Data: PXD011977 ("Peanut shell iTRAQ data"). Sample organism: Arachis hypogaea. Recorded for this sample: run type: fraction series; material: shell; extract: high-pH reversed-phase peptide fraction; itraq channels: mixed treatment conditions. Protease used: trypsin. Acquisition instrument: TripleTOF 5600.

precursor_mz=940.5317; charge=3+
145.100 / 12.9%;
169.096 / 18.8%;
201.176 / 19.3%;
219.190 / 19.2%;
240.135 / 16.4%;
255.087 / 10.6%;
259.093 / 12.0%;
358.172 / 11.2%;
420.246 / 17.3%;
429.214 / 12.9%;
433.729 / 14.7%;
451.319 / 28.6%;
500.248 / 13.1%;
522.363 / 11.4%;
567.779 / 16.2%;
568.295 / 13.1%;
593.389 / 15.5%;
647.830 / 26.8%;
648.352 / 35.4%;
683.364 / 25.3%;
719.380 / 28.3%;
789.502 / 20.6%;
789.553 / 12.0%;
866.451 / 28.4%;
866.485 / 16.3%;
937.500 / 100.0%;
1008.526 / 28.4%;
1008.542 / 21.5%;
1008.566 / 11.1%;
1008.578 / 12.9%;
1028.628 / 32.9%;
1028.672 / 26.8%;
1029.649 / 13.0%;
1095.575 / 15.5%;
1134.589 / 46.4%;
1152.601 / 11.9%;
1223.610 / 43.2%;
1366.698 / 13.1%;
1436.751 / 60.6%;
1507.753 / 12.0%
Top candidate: [iTRAQ8plex]-DVEAFAASGAAAAAAAAAPAAPVAAK[iTRAQ8plex] (confidence 0.99)
PTMs: an iTRAQ 8-plex tag on the N-terminus and an iTRAQ 8-plex tag on K26
Molecular formula: C111[13C]14H203N33[15N]2O38
Calculated mass: 2818.5439 Da
Precursor error: +10.4 ppm
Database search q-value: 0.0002
From protein: Dihydrolipoamide acetyltransferase component of pyruvate dehydrogenase complex (Ahy_B09g099147, A0A444XTX5)
Location: 217-242
Organism: Arachis hypogaea
Matched peaks:
* 451.319 = y1
* 522.363 = y2
* 593.389 = y3
* 789.502 = y5
* 1028.628 = y8
* 420.246 = b1
* 648.352 = b3
* 719.380 = b4
* 866.451 = b5
* 937.500 = b6
* 1008.526 = b7
* 1095.575 = b8
* 1152.601 = b9
* 1223.610 = b10
* 1436.751 = b13
* 1507.753 = b14
* 1134.589 = b9-H2O
* 169.096 = AP internal
* 240.135 = AAP internal